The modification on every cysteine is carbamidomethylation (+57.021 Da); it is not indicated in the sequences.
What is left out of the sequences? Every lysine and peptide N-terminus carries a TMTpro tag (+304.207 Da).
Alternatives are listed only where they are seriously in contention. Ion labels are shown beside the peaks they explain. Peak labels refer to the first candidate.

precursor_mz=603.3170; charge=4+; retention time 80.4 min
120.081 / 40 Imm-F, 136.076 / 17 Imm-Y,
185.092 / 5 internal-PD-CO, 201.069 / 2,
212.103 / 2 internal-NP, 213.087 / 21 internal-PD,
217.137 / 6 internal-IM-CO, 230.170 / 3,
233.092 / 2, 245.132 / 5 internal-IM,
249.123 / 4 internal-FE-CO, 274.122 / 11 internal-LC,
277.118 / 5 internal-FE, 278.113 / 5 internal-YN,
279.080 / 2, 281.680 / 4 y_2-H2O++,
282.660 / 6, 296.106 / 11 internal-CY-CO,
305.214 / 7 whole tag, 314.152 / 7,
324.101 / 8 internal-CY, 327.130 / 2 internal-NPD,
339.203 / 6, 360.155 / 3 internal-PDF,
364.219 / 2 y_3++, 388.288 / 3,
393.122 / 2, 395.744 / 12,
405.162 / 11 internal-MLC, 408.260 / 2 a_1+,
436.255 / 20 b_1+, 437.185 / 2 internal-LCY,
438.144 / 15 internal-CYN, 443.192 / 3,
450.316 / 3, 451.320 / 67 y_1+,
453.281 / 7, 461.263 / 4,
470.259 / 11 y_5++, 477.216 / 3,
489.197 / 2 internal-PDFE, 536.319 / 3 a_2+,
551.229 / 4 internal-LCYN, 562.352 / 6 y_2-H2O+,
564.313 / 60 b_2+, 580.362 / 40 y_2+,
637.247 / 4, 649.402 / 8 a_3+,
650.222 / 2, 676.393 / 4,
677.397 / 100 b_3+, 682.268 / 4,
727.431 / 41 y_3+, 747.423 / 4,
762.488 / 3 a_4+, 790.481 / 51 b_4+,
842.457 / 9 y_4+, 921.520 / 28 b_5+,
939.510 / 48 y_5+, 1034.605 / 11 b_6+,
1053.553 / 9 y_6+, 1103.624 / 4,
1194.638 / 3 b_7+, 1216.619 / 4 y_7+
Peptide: MQLIMLCYNPDFEK
Certainty: 0.99
Calculated mass: 2409.2392 Da; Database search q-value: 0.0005; Protein match: Glutathione S-transferase Mu 1 (Gstm1, P10649); Position in protein: 109-122; Taxon: Mus musculus; Observed mass: 2409.239 Da; Order not fixed by the main ion series: none

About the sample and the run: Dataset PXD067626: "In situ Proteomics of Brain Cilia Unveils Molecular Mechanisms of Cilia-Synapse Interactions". The sample comes from Mus musculus. Experimental condition: extract: streptavidin-enriched biotinylated proteins; fraction: fraction 10. The protease used was trypsin. The experiment used HCD for fragmentation.